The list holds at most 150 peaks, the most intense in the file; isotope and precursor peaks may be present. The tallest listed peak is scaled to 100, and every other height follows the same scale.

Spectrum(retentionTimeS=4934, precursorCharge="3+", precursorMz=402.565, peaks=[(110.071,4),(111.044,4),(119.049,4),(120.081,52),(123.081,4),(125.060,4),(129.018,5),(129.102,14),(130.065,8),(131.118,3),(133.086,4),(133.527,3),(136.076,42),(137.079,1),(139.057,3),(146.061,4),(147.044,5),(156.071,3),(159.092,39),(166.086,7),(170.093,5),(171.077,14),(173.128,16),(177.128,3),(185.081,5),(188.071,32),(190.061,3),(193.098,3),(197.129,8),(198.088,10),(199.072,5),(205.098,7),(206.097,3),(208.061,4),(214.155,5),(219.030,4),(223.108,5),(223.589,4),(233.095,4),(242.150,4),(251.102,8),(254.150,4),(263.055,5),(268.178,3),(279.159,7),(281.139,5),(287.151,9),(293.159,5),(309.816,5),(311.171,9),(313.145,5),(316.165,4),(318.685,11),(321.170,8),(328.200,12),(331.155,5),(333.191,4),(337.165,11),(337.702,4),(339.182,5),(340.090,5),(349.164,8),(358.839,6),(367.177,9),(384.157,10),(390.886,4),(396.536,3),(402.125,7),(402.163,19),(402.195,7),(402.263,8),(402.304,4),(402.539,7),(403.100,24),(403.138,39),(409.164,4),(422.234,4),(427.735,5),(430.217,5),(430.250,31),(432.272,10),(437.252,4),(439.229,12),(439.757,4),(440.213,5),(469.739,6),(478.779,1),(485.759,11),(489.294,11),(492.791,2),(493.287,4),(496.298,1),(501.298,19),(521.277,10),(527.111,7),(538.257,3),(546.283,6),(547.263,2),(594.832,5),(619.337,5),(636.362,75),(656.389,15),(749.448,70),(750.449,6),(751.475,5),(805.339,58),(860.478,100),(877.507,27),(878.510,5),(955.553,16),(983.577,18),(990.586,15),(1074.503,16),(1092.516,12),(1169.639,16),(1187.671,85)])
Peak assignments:
y1 205.098
y2 333.191
y3 489.294
y4 636.362
y4²⁺ 318.685
y5 749.448
y6 877.507
y7 990.586
b7²⁺ 437.252
b8²⁺ 501.298
y2-NH3 316.165
y4-NH3 619.337
y6-NH3 860.478
b2-H2O 198.088
b2-NH3 199.072
b3-H2O 311.171
b4-H2O 439.229
b4-NH3 440.213
b8-H2O 983.577
b8-NH3²⁺ 492.791
internal LQ-CO 214.155
internal LQ 242.150
internal FRK 432.272
immonium F 120.081
immonium W 159.092
y5+i 750.449
y6+i 878.510
Interpretation: QSLQIFRKW
ID confidence: 99%
Also possible: none
Calculated monoisotopic mass: 1204.6717 Da; Explained intensity: 39%; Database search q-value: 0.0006; Observed mass: 1204.673 Da

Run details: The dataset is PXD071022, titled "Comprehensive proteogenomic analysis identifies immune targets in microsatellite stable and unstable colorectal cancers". The specimen is from Homo sapiens. Sample details: material: primary tumor tissue (colon); clinical group: colorectal adenocarcinoma; extract: HLA class I peptides (W6/32 immunoprecipitation). The peptides went into the measurement without being digested by a protease. MS used: Orbitrap Ascend.